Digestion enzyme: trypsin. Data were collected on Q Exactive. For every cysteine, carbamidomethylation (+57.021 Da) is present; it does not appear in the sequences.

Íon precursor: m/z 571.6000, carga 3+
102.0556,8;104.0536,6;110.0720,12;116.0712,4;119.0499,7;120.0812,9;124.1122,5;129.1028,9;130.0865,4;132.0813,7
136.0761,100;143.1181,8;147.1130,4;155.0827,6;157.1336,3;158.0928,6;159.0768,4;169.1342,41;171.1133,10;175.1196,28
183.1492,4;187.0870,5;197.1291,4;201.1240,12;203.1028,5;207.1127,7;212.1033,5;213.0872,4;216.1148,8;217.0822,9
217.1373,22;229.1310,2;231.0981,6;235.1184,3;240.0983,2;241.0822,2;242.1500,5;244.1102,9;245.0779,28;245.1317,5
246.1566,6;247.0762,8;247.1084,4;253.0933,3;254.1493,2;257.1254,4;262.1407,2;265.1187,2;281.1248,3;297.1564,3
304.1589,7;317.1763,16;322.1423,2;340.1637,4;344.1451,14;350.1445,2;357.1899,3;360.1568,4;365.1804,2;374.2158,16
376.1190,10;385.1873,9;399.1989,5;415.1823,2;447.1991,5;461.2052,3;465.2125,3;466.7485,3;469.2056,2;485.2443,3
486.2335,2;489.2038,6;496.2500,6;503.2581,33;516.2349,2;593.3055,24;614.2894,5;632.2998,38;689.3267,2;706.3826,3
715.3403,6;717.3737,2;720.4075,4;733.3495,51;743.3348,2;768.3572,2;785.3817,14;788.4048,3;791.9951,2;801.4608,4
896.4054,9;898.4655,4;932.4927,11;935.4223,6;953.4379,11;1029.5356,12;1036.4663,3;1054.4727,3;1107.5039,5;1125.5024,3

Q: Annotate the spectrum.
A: 175.1196 is y1 +R | 246.1566 is y2 +A | 374.2158 is y3 +Q | 503.2581 is y4 +E | 632.2998 is y5 +E | 733.3495 is y6 +T | 896.4054 is y7 +Y | 953.4379 is y8 +G | 1054.4727 is y9 +T | 1125.5024 is y10 +A | 245.1317 is b2 +LM | 360.1568 is b3 +D | 489.2038 is b4 +E | 158.0928 is y1-17 | 229.1310 is y2-17 | 357.1899 is y3-17 | 485.2443 is y4-18 | 486.2335 is y4-17 | 614.2894 is y5-18 | 715.3403 is y6-18 | 935.4223 is y8-18 | 1036.4663 is y9-18 | 1107.5039 is y10-18 | 217.1373 is a2 | 461.2052 is a4 | 143.1181 is VA-28 internal | 159.0768 is TG internal | 171.1133 is VA internal | 203.1028 is TE-28 internal | 213.0872 is TE-18 internal | 217.0822 is DE-28 internal | 231.0981 is TE internal | 245.0779 is DE internal | 247.0762 is MD internal | 247.1084 is YT-18 internal | 265.1187 is YT internal | 322.1423 is TGY internal | 344.1451 is DEV internal | 376.1190 is MDE internal | 415.1823 is DEVA internal | 102.0556 is E immonium | 104.0536 is M immonium | 136.0761 is Y immonium

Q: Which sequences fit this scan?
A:
* LMDEVATGYTEEQAR (prob. 99%)

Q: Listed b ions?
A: b2, b3 and b4.